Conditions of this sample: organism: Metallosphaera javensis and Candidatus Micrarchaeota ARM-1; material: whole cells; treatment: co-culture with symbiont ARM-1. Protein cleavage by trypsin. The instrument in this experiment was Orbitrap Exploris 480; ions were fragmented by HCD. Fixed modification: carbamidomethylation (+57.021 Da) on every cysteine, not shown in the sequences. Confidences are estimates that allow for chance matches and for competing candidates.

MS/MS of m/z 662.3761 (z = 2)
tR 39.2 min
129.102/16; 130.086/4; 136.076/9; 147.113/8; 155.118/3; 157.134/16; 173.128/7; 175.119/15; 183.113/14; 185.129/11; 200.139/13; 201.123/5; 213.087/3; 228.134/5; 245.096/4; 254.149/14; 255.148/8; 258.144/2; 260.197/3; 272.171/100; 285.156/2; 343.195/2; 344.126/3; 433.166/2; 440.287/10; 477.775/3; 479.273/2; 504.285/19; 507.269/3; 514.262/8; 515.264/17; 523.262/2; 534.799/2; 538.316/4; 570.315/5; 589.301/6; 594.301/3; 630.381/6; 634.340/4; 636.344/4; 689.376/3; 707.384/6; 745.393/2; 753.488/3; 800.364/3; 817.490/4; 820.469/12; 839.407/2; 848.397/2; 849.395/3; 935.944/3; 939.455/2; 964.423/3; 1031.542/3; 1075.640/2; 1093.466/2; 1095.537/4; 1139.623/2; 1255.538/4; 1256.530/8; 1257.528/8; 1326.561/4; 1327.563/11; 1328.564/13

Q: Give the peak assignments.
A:
| m/z | ion |
|---|---|
| 147.113 | y1 |
| 260.197 | y2 |
| 504.285 | y4 |
| 817.490 | y7 |
| 477.775 | y8²⁺ |
| 534.799 | y10²⁺ |
| 1139.623 | y11 |
| 570.315 | y11²⁺ |
| 185.129 | b2 |
| 507.269 | b6 |
| 594.301 | b7 |
| 707.384 | b8 |
| 820.469 | b9 |
| 129.102 | y1-H2O |
| 130.086 | y1-NH3 |
| 440.287 | y4-CH4SO |
| 753.488 | y7-CH4SO |
| 538.316 | y11-CH4SO²⁺ |
| 689.376 | b8-H2O |
| 157.134 | a2 |
| 479.273 | a6 |
| 630.381 | p-CH4SO²⁺ |

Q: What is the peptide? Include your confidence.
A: ALAGGHSLIPM[Oxidation]LK
Confidence: near certain

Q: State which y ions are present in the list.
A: y1, y2, y4, y7, y8, y10 and y11.

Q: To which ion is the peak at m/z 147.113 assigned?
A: The identity of the m/z 147.113 peak is y1: the last residue (K), charge 1+.

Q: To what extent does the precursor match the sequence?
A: Theory gives m/z 662.3763; the error is then -0.3 ppm.

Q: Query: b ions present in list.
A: b2, b6, b7, b8 and b9.